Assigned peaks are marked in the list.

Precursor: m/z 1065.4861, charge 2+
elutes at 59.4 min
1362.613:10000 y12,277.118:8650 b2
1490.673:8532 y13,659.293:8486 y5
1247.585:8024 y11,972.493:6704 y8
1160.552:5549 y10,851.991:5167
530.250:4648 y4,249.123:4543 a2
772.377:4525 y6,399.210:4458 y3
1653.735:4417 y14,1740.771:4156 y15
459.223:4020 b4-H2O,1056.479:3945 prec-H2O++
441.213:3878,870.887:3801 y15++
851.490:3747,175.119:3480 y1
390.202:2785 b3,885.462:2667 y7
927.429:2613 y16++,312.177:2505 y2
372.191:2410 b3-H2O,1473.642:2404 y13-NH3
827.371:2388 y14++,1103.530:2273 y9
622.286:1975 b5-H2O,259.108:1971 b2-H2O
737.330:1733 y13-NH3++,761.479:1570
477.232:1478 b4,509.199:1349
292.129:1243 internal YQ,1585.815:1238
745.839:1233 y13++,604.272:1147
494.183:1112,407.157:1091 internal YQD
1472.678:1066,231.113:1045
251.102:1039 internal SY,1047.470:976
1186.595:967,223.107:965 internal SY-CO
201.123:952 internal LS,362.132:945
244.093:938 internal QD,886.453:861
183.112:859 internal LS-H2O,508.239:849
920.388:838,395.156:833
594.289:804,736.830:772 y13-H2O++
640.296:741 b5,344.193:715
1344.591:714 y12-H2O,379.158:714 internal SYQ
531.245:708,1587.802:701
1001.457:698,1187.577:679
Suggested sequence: EFLSYQDSGMSLIEMSHR - very strong
Modifications: none | Formula: C91H140N24O31S2 | Calculated monoisotopic mass: 2128.9558 Da | Precursor error: +0.9 ppm | Protein match: phosphoserine transaminase (PSYICH_LOCUS8318, A0A9P0G9T0) | Residues: 28-45 | Taxon: Psylliodes chrysocephalus | Order not shown by the fragments: E1-F2

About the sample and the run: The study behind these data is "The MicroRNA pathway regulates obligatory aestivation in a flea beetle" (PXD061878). Source organism: Psylliodes chrysocephalus. Experimental condition: material: whole body, adult females (pool of 4). The digest was prepared with trypsin. The instrument was Q Exactive, and the fragmentation method was HCD.